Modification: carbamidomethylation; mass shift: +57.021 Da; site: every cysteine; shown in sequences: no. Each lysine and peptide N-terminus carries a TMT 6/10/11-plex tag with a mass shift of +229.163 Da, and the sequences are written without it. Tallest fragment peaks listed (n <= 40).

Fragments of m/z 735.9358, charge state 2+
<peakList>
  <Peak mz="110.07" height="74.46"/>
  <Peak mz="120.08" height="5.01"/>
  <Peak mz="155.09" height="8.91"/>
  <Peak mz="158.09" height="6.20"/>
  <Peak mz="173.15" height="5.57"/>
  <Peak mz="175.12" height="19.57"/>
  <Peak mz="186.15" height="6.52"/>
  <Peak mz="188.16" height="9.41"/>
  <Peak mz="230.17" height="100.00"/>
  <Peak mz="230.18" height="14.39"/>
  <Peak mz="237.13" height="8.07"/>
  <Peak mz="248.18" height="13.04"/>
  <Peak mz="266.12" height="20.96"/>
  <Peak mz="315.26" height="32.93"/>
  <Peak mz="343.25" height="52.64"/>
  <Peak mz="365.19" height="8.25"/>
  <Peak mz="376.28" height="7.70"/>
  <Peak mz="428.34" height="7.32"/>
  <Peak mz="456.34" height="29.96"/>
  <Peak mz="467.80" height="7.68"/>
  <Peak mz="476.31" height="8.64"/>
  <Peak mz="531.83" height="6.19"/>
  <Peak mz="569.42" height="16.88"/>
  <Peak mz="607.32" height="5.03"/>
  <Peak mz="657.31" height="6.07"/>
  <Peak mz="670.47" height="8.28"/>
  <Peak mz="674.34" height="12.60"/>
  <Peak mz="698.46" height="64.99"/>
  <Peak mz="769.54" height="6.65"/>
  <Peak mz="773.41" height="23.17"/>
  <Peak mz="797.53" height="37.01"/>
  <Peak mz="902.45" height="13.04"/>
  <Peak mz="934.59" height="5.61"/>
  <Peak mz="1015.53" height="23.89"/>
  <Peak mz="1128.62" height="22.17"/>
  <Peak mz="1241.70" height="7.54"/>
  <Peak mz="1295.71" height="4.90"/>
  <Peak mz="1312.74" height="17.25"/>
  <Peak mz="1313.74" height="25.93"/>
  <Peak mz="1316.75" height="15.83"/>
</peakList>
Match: LILEVHQFSR [almost certain]
Modified residues: only the fixed ones
Precursor error: +0.9 ppm
Matched intensity: 80%
Backbone bonds with an ion: 8 of 9
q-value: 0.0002
Taxon: Homo sapiens
Precursor neutral mass: 1469.857 Da
Order not fixed by the main ion series: F8-S9
Annotation:
- y1, 175.12
- y5, 674.34
- y6, 773.41
- y7, 902.45
- y8, 1015.53
- y9, 1128.62
- b1, 343.25
- b2, 456.34
- b3, 569.42
- b4, 698.46
- b5, 797.53
- b6, 934.59
- b6²⁺, 467.80
- b7²⁺, 531.83
- y1-NH3, 158.09
- y5-NH3, 657.31
- a1, 315.26
- a2, 428.34
- a4, 670.47
- a5, 769.54
- internal-VH, 237.13
- internal-HQ, 266.12
- internal-VHQ, 365.19
- imm H, 110.07
- imm F, 120.08
- tag ion, 230.17

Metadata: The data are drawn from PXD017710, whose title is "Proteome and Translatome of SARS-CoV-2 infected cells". Source organism: Homo sapiens. The sample: run type: fraction series; material: cells; fraction: 8. Cleaved with trypsin. Run on Q Exactive HF, fragmented with HCD.